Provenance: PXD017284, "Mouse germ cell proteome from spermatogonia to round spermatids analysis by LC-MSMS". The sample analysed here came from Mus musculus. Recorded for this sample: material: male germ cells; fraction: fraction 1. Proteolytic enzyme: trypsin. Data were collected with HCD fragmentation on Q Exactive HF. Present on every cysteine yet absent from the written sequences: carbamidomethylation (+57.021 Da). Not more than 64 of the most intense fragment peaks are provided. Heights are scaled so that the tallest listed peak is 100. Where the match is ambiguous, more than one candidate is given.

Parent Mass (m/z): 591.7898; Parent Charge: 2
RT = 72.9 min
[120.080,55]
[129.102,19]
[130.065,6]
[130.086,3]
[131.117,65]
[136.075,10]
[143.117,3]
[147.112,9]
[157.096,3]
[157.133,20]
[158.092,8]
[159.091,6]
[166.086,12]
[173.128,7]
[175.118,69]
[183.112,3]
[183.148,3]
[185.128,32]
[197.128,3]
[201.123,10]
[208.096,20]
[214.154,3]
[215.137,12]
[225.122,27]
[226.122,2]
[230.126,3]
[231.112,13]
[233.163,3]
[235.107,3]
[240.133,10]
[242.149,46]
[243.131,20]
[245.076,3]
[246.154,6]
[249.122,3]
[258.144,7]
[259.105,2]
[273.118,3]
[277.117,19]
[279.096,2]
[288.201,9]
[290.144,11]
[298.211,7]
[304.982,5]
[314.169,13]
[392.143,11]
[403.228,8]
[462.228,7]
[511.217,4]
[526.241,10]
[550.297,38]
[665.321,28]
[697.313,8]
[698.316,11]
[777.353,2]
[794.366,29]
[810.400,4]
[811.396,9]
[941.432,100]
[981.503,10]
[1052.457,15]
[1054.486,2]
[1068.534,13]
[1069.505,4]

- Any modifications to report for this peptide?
  No, there is none to report.

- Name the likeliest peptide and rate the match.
  LQFEDFIDR
Confidence: almost certain, 99%

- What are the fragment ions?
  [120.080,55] [F immonium]
[129.102,19] [?]
[130.065,6] [?]
[130.086,3] [?]
[131.117,65] [?]
[136.075,10] [?]
[143.117,3] [?]
[147.112,9] [?]
[157.096,3] [?]
[157.133,20] [?]
[158.092,8] [y1-NH3]
[159.091,6] [?]
[166.086,12] [?]
[173.128,7] [?]
[175.118,69] [y1]
[183.112,3] [?]
[183.148,3] [?]
[185.128,32] [?]
[197.128,3] [?]
[201.123,10] [?]
[208.096,20] [?]
[214.154,3] [a2]
[215.137,12] [?]
[225.122,27] [b2-NH3]
[226.122,2] [?]
[230.126,3] [?]
[231.112,13] [?]
[233.163,3] [?]
[235.107,3] [?]
[240.133,10] [?]
[242.149,46] [b2]
[243.131,20] [?]
[245.076,3] [int. ED]
[246.154,6] [?]
[249.122,3] [int. FE-CO]
[258.144,7] [?]
[259.105,2] [int. FE-H2O]
[273.118,3] [y2-NH3]
[277.117,19] [int. FE]
[279.096,2] [?]
[288.201,9] [?]
[290.144,11] [y2]
[298.211,7] [?]
[304.982,5] [?]
[314.169,13] [?]
[392.143,11] [int. FED]
[403.228,8] [y3]
[462.228,7] [?]
[511.217,4] [?]
[526.241,10] [y8-H2O(2+)]
[550.297,38] [y4]
[665.321,28] [y5]
[697.313,8] [?]
[698.316,11] [?]
[777.353,2] [?]
[794.366,29] [y6]
[810.400,4] [?]
[811.396,9] [?]
[941.432,100] [y7]
[981.503,10] [?]
[1052.457,15] [y8-NH3]
[1054.486,2] [?]
[1068.534,13] [?]
[1069.505,4] [?]